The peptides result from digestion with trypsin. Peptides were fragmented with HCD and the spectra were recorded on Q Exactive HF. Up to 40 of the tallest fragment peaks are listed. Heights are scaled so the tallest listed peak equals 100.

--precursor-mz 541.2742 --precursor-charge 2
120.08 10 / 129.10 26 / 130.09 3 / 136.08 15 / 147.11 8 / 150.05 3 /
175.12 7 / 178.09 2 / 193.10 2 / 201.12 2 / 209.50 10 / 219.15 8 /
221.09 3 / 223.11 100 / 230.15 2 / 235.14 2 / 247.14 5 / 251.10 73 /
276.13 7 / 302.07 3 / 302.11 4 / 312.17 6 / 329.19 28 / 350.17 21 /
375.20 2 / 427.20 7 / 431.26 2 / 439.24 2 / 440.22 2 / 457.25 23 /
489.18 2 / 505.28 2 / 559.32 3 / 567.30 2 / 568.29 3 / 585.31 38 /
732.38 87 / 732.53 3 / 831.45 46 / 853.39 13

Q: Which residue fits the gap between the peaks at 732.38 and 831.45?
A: The gap is 99.07, which matches valine (V), residue mass 99.07.

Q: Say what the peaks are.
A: 175.12: y1 +R, 329.19: y3 +PG, 457.25: y4 +Q, 585.31: y5 +Q, 732.38: y6 +F, 831.45: y7 +V, 251.10: b2 +SY, 350.17: b3 +V, 312.17: y3-NH3, 439.24: y4-H2O, 440.22: y4-NH3, 568.29: y5-NH3, 223.11: a2, 219.15: internal VF-CO, 247.14: internal VF, 276.13: internal FQ, 375.20: internal VFQ, 120.08: immonium F, 136.08: immonium Y

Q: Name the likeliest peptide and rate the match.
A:
#1 SYVFQQPGR (99%)

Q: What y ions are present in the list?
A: y1, y3, y4, y5, y6 and y7.

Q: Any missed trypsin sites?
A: Count: 0.

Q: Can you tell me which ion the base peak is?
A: Ion: a2. m/z: 223.11. Corresponds to the first 2 residues (SY), charge 1+, minus CO.